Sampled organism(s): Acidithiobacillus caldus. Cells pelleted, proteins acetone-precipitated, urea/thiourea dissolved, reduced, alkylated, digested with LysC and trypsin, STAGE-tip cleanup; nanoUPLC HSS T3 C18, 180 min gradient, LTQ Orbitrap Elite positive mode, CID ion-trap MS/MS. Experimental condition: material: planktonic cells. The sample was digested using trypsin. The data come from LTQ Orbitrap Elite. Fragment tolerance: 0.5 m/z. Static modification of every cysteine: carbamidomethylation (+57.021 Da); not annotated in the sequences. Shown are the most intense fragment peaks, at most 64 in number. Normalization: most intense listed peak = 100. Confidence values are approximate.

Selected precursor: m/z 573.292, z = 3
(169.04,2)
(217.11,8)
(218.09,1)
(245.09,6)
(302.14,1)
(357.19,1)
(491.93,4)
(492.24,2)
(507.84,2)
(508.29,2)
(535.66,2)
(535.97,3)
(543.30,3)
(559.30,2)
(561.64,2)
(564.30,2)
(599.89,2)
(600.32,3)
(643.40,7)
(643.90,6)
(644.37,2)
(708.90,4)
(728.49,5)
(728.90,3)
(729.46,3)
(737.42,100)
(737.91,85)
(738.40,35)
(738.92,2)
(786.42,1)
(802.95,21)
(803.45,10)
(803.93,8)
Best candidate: IMGMSLAHGGHLTHGAK (near certain)
PTMs: none
Molecular formula: C73H120N24O20S2
Calculated mass: 1716.8552 Da
Explained intensity: 44%
Backbone bonds with an ion: 6 of 16
Order not shown by the fragments: S5-L6, H8-K17
Peak labels:
  245.09 b2
  507.84 y10^2
  535.66 y16^3
  543.30 y11^2
  643.40 y13^2
  708.90 y14^2
  728.49 y15-H2O^2
  737.42 y15^2
  802.95 y16^2